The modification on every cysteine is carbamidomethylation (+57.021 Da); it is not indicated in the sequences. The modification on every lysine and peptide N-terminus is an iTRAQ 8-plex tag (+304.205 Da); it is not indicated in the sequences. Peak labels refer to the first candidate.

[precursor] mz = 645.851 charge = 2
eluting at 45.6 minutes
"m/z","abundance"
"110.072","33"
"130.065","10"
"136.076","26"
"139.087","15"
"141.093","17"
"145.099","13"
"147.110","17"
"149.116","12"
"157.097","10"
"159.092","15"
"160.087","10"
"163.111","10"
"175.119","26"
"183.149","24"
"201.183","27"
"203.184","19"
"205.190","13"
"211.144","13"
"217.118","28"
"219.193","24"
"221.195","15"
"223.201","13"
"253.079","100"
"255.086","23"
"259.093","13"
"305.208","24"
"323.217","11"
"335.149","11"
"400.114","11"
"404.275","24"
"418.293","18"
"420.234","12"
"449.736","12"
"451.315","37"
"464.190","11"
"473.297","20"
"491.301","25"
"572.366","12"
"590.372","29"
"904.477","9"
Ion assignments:
217.118  y2 +PT
491.301  b1 +W
590.372  b2 +V
904.477  b5 +AEN
159.092  imm W
Call: WVAENLGPT [speculative, 30%] or VQSGGGGGGGPR as its M+1 isotope [speculative, 5%]
The evidence is split between these peptides.

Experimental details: Origin (species): Penaeus vannamei. Recorded for this sample: material: hepatopancreas; treatment: white spot syndrome virus infection; time: 12 h post infection. The peptides come from proteins digested with trypsin. Acquired on Q Exactive HF.